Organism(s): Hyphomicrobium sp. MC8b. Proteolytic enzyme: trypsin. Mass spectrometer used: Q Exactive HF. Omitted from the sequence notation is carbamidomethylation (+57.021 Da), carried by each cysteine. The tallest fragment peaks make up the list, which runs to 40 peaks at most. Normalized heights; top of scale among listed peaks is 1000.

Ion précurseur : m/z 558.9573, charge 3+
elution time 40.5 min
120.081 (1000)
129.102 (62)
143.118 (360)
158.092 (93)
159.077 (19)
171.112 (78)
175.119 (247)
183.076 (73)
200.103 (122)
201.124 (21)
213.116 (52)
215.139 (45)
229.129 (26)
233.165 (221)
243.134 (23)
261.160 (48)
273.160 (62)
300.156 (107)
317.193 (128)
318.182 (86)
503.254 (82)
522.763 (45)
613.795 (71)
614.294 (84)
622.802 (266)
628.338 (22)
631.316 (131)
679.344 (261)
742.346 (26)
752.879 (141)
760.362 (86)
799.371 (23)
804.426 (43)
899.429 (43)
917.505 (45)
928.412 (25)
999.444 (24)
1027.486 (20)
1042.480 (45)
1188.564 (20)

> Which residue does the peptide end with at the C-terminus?
Residue: arginine (R).

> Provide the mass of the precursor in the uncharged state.
1673.850 Da; that is (m/z − 1.00728) times 3.

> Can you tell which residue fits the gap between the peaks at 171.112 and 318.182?
The peaks are 147.070 apart, matching phenylalanine (F) with residue mass 147.068.

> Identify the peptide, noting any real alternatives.
- GLFLEAQREGAGEAAR [0.95]

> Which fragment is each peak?
175.119 is y1 | 317.193 is y3 | 503.254 is y5 | 631.316 is y7 | 760.362 is y8 | 522.763 is y10²⁺ | 622.802 is y12²⁺ | 679.344 is y13²⁺ | 752.879 is y14²⁺ | 171.112 is b2 | 318.182 is b3 | 158.092 is y1-NH3 | 229.129 is y2-NH3 | 614.294 is y7-NH3 | 742.346 is y8-H2O | 899.429 is y9-NH3 | 1027.486 is y10-NH3 | 613.795 is y12-H2O²⁺ | 143.118 is a2 | 200.103 is int AQ | 215.139 is int LE-CO | 233.165 is int LF-CO | 243.134 is int LE | 261.160 is int LF | 120.081 is imm F

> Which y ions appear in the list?
y1, y3, y5, y7, y8, y10, y12, y13 and y14.

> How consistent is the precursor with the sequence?
The error is +0.9 ppm, given a calculated m/z of 558.9568.